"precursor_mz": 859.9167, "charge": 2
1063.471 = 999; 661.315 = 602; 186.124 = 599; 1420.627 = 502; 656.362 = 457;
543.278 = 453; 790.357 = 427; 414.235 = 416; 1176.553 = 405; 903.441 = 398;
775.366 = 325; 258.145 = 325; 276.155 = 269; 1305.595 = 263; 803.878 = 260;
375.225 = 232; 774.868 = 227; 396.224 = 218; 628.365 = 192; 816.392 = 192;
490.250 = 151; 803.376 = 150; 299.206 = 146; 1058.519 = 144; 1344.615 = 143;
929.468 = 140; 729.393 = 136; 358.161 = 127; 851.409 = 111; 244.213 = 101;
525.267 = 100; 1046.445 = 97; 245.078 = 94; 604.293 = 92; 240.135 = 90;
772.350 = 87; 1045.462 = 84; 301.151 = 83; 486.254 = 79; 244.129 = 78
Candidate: LGKDEIC[+57.0215]LEGNDVEK
Confidence: 99%
Modifications: carbamidomethylation on C7 | Molecular formula: C71H119N19O28S | Precursor error: -0.2 ppm
What each peak is:
1063.471 = 999 [y9]; 661.315 = 602 [y6]; 186.124 = 599 [internal GK]; 1420.627 = 502 [y12]; 656.362 = 457 [b6];
543.278 = 453 [b5]; 790.357 = 427 [y7]; 414.235 = 416 [b4]; 1176.553 = 405 [y10]; 903.441 = 398 [y8];
775.366 = 325 [y13^2 isotope]; 258.145 = 325 [y2-H2O]; 276.155 = 269 [y2]; 1305.595 = 263 [y11]; 803.878 = 260 [y14^2 isotope];
375.225 = 232 [y3]; 774.868 = 227 [y13^2]; 396.224 = 218 [b4-H2O]; 628.365 = 192 [a6]; 816.392 = 192 [b7];
490.250 = 151 [y4]; 803.376 = 150 [y14^2]; 299.206 = 146 [b3]; 1058.519 = 144 [b9]; 1344.615 = 143 [b12];
929.468 = 140 [b8]; 729.393 = 136 [unknown]; 358.161 = 127 [internal DEI]; 851.409 = 111 [p-NH3^2]; 244.213 = 101 [unknown];
525.267 = 100 [b5-H2O]; 1046.445 = 97 [y9-NH3]; 245.078 = 94 [internal DE]; 604.293 = 92 [y5]; 240.135 = 90 [unknown];
772.350 = 87 [y7-H2O]; 1045.462 = 84 [y9-H2O]; 301.151 = 83 [internal GKD]; 486.254 = 79 [internal KDEI]; 244.129 = 78 [internal KD]

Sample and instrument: The sample was taken from Entamoeba histolytica HM-1:IMSS. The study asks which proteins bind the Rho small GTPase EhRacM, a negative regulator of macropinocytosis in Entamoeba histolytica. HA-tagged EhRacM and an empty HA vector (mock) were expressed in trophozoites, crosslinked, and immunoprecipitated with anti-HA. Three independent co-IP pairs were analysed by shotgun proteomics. The sample: strain: HM-1:IMSS; material: trophozoites; genotype: HA-EhRacM overexpression; treatment: DSP crosslinking; medium: BIS medium; extract: anti-HA co-immunoprecipitation eluate. Proteolysis was carried out with trypsin. Analysis was carried out on Orbitrap Fusion Lumos.